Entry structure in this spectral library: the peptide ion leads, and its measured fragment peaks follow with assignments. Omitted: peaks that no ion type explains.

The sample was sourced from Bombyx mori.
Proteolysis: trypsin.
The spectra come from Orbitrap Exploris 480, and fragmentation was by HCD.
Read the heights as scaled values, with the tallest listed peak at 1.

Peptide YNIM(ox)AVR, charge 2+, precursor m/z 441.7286
(104.053,0.056) [immonium M] (112.087,0.032) [immonium R-NH3] (136.076,1.000) [immonium Y] (158.094,0.042) [y1-NH3] (175.119,0.216) [y1]
(250.120,0.036) [a2] (261.088,0.065) [b2-NH3] (274.188,0.027) [y2] (278.114,0.130) [b2] (345.225,0.099) [y3]
(391.198,0.043) [b3] (428.262,0.139) [y4-CH4SO] (492.260,0.105) [y4] (541.346,0.203) [y5-CH4SO] (605.344,0.094) [y5]
(655.390,0.176) [y6-CH4SO] (719.388,0.076) [y6]
ID confidence: confident

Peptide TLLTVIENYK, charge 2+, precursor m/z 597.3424
(129.102,0.216) [y1-H2O] (130.086,0.115) [y1-NH3] (136.076,0.240) [immonium Y] (147.113,0.210) [y1] (187.144,1.000) [a2]
(197.129,0.058) [b2-H2O] (215.139,0.372) [b2] (424.220,0.054) [y3] (553.262,0.061) [y4] (666.345,0.070) [y5]
(765.415,0.068) [y6] (866.463,0.116) [y7] (979.555,0.079) [y8]
ID confidence: confident

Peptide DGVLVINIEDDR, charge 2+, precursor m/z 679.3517
(145.061,0.027) [a2] (173.056,0.080) [b2] (175.119,0.299) [y1] (185.165,0.194) [int. VL-CO] (200.140,0.031) [int. IN-CO]
(213.160,0.157) [int. VL] (214.161,0.021) [int. VL iso1] (228.135,0.050) [int. IN] (244.130,0.264) [a3] (270.182,0.019) [int. GVL]
(272.124,0.701) [b3] (290.146,0.271) [y2] (327.203,0.022) [int. VIN] (357.215,0.174) [a4] (367.198,0.033) [b4-H2O]
(385.209,0.329) [b4] (405.172,0.073) [y3] (456.284,0.124) [a5] (484.279,0.128) [b5] (534.216,0.109) [y4]
(647.300,0.122) [y5] (744.315,0.074) [y6-NH3] (761.343,0.460) [y6] (857.400,0.029) [y7-NH3] (874.428,1.000) [y7]
(973.497,0.677) [y8] (1086.582,0.347) [y9]
ID confidence: confident

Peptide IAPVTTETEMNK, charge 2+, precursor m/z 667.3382
(141.102,0.040) [int. AP-CO] (147.113,0.092) [y1] (157.134,0.226) [a2] (169.098,0.057) [int. AP] (169.134,1.000) [int. PV-CO]
(185.129,0.142) [b2] (197.129,0.444) [int. PV] (201.124,0.027) [int. VT] (203.103,0.024) [int. TT] (231.098,0.034) [int. TE]
(244.130,0.036) [y2-NH3] (261.156,0.125) [y2] (280.166,0.045) [int. PVT-H2O] (282.181,0.045) [b3] (298.177,0.153) [int. PVT]
(392.197,0.121) [y3] (521.239,0.074) [y4] (528.270,0.035) [int. PVTTE] (566.271,0.101) [y10-H2O(2+)] (575.278,0.207) [y10(2+)]
(622.288,0.143) [y5] (733.321,0.023) [y6-H2O] (751.332,0.117) [y6] (852.378,0.227) [y7] (935.418,0.055) [y8-H2O]
(936.406,0.044) [y8-NH3] (953.426,0.903) [y8] (1034.483,0.030) [y9-H2O] (1052.495,0.224) [y9] (1149.548,0.197) [y10]
(1220.594,0.022) [y11]
ID confidence: confident